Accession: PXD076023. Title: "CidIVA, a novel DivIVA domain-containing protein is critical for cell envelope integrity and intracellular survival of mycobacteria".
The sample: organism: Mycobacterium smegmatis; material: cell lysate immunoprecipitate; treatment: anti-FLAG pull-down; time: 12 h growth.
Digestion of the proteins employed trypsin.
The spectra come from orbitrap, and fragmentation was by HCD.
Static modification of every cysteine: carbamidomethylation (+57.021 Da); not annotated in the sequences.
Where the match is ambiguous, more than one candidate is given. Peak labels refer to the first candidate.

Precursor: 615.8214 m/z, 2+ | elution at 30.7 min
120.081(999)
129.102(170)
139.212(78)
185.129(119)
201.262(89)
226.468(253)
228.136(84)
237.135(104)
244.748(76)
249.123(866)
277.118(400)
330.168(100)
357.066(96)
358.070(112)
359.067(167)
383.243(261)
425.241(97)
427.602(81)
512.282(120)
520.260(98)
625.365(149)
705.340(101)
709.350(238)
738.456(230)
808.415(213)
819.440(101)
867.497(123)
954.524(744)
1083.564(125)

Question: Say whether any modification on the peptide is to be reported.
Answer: No modifications to list.

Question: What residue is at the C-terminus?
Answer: Lysine, written K.

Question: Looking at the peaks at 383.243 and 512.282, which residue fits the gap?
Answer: The peaks are 129.039 apart, matching glutamate (E) with residue mass 129.043.

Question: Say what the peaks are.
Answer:
| m/z | ion |
|---|---|
| 120.081 | imm F |
| 129.102 | y1-H2O+ |
| 237.135 | int. HV |
| 249.123 | a2+ |
| 277.118 | b2+ |
| 330.168 | int. SEL |
| 383.243 | y3+ |
| 425.241 | y7-H2O++ |
| 512.282 | y4+ |
| 625.365 | y5+ |
| 738.456 | y6+ |
| 867.497 | y7+ |
| 954.524 | y8+ |
| 1083.564 | y9+ |

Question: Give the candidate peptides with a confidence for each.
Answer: FESELLEHVK
Confidence: 99%
Other candidates: none close

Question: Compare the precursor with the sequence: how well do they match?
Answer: The m/z should be 615.8219 in theory, so the error is -0.8 ppm.

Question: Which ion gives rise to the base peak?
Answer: m/z: 120.081 | Ion: imm F | Description: the immonium ion of phenylalanine